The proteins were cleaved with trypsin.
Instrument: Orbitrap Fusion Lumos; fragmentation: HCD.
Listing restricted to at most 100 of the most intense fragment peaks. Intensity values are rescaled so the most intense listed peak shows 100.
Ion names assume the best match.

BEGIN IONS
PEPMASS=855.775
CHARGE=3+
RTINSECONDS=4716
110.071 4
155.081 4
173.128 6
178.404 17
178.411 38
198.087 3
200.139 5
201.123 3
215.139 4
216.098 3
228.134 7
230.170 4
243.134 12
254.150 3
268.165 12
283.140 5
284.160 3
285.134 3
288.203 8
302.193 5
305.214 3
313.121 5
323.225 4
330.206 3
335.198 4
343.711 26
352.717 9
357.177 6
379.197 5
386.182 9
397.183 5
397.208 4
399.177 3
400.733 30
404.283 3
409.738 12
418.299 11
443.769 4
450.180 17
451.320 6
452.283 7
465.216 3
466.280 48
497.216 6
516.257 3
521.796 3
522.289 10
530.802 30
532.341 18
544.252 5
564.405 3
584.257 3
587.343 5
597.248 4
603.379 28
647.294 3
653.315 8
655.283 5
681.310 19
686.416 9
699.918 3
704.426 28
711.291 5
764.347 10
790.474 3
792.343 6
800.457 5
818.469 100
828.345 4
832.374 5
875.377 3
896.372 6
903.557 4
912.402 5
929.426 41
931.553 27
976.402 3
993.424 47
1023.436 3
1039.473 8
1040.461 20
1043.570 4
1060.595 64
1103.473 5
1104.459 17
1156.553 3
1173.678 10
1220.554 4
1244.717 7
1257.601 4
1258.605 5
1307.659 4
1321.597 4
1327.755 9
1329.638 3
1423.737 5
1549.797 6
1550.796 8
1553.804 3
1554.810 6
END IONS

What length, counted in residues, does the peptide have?
It contains 20 residues.

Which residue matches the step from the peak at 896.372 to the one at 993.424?
The observed gap, 97.052, agrees with the residue mass of proline (P), 97.053.

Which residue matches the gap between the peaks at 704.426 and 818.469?
Difference 114.043, in line with asparagine (N) (residue mass 114.043).

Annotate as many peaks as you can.
313.121 y2 | 450.180 y3 | 597.248 y4 | 711.291 y5 | 896.372 y7 | 993.424 y8 | 497.216 y8^2+ | 1220.554 y10 | 1321.597 y11 | 418.299 b1 | 532.341 b2 | 603.379 b3 | 704.426 b4 | 818.469 b5 | 931.553 b6 | 1060.595 b7 | 1173.678 b8 | 1244.717 b9 | 386.182 y3-CH4SO | 647.294 y5-CH4SO | 832.374 y7-CH4SO | 929.426 y8-CH4SO | 976.402 y8-NH3 | 465.216 y8-CH4SO^2+ | 1104.459 y9-NH3 | 1156.553 y10-CH4SO | 1257.601 y11-CH4SO | 686.416 b4-H2O | 800.457 b5-H2O | 1043.570 b7-NH3 | 1327.755 b10-H2O | 790.474 a5 | 903.557 a6 | 155.081 internal PG | 173.128 internal TV-CO | 198.087 internal TN-H2O | 200.139 internal NI-CO | 201.123 internal TV | 215.139 internal IE-CO | 216.098 internal TN | 228.134 internal NI | 243.134 internal IE | 283.140 internal QPG | 285.134 internal FH | 357.177 internal NIE | 397.183 internal PGQN | 399.177 internal NFH | 544.252 internal PGQNF | 681.310 internal PGQNFH | 110.071 imm(H) | 305.214 whole tag | 1258.605 y11-CH4SO isotope

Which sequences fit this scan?
[+304.2071]-LNATNIELATVQPGQNFHM[+15.9949]F
Match probability: 0.99